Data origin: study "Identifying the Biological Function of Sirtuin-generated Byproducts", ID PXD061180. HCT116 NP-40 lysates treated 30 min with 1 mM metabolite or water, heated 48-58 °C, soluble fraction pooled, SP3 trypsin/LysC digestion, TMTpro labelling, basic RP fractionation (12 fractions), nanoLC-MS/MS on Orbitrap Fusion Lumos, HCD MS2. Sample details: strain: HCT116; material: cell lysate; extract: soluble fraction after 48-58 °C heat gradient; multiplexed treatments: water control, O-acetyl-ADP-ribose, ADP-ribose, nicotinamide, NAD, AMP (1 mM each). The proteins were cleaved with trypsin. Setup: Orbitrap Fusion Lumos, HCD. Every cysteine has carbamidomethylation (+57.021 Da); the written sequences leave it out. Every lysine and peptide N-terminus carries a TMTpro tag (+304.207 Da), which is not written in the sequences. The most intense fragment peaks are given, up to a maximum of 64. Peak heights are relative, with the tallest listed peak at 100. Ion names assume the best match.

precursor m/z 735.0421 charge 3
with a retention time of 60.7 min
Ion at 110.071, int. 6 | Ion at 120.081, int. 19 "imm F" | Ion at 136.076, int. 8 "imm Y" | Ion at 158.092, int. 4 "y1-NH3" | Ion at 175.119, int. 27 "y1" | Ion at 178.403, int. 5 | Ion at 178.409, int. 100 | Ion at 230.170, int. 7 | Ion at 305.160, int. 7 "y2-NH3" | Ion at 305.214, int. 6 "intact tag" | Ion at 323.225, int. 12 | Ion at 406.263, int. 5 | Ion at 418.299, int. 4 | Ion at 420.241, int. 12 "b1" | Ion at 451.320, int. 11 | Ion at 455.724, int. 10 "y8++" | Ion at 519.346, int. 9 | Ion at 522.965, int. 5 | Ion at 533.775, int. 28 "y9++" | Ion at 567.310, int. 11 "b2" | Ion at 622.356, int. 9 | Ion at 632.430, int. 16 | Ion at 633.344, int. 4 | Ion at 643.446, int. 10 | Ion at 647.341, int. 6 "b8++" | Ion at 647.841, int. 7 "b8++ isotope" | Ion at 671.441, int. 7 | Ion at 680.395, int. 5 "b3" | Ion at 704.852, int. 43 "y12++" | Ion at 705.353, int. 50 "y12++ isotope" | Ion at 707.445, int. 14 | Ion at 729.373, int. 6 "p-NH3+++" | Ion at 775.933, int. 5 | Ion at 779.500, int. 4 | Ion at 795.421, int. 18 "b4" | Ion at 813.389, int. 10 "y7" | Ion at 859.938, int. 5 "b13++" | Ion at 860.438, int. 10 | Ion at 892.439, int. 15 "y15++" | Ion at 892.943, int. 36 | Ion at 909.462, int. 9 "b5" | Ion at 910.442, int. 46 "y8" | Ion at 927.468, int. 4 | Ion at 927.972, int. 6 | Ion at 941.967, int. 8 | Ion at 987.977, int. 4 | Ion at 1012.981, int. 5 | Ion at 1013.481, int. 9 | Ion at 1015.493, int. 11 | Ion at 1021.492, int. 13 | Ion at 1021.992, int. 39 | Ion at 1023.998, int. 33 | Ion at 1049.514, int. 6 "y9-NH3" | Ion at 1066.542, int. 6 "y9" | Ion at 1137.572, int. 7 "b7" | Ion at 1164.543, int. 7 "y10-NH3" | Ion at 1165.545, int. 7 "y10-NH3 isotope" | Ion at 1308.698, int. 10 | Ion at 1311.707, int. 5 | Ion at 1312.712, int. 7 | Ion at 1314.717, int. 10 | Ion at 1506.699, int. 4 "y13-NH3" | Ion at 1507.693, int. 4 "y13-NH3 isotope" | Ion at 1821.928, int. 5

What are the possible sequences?
DFIDNLDRPPGSSYFR
Conf.: secure, 99%

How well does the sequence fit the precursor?
We calculate m/z 735.0416, so the error is +0.7 ppm.

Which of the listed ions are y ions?
y1, y7, y8, y9, y12 and y15.

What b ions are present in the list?
b1, b2, b3, b4, b5, b7, b8 and b13.